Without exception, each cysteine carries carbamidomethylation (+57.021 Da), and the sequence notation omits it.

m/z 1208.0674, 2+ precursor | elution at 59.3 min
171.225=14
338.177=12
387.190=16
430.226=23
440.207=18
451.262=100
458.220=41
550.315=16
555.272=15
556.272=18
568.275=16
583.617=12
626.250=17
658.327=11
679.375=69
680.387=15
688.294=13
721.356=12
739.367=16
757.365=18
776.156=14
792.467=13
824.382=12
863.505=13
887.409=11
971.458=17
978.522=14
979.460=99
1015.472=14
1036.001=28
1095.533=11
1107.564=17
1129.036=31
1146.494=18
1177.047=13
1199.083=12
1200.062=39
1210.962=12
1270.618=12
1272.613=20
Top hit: SAADLPTTEQMYEDALEVLYR (prob. 0.99)
Modified residues: none; Molecular formula: C105H163N25O38S; Theoretical neutral mass: 2414.1312 Da; Mass error: -4.5 ppm; Share of listed intensity explained: 63%; Bonds covered: 13 of 20; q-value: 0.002; From protein: Tail terminator (18, Q9B0A3); Residues: 80-100
Peak labels: 451.262 y3+, 979.460 y16++, 679.375 y5+, 458.220 b5+, 1129.036 y19++, 1036.001 y17++, 430.226 a5+, 757.365 b8+, 440.207 b5-H2O+, 1107.564 y9+, 739.367 b8-H2O+, 555.272 b6+, 978.522 y8+, 688.294 int PTTEQM, 792.467 y6+, 863.505 y7+, 1270.618 y10+, 338.177 y2+, 1199.083 precursor-H2O++

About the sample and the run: The sample originates from Mycobacterium phage Bxb1. Conditions of this sample: material: purified phage particles; extract: SDS lysate, S-trap tryptic digest. The peptides come from proteins digested with trypsin. For these measurements the instrument was timsTOF Pro 2.